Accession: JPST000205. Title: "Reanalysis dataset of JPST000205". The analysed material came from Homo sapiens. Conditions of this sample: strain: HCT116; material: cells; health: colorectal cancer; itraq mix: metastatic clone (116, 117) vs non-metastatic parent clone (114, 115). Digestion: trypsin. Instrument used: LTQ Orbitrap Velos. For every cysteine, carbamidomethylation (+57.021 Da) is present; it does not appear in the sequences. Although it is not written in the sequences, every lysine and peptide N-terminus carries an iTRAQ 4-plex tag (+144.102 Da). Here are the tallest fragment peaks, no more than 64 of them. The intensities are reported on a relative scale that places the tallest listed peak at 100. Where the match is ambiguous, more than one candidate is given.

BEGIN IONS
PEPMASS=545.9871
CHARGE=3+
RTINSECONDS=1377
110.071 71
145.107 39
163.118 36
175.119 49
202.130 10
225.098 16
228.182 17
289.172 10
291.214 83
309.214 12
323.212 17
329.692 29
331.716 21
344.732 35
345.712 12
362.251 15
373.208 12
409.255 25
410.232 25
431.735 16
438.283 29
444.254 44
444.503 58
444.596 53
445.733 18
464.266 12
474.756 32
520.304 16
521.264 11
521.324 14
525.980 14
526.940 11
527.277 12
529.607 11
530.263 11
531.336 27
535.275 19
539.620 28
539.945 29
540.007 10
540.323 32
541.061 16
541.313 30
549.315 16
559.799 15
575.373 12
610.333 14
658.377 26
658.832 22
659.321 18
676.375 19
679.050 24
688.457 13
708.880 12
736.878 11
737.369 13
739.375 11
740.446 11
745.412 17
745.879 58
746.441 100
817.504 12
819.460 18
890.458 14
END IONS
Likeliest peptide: KCLEELQKR - confident
Mass error: -6.6 ppm; Matched intensity: 19%; Bonds covered: 7 of 8; From protein: Proteasome subunit beta type-2 (PSMB2, P49721); Taxon: Homo sapiens
Peak labels:
- y1, 175.119
- intact tag, 145.107
- y4++, 344.732
- b5++, 474.756
- y5++, 409.255
- b4++, 410.232
- b4, 819.460
- y8++, 610.333
- y4, 688.457
- y3, 575.373
- b3++, 345.712
- y5, 817.504
- b2++, 289.172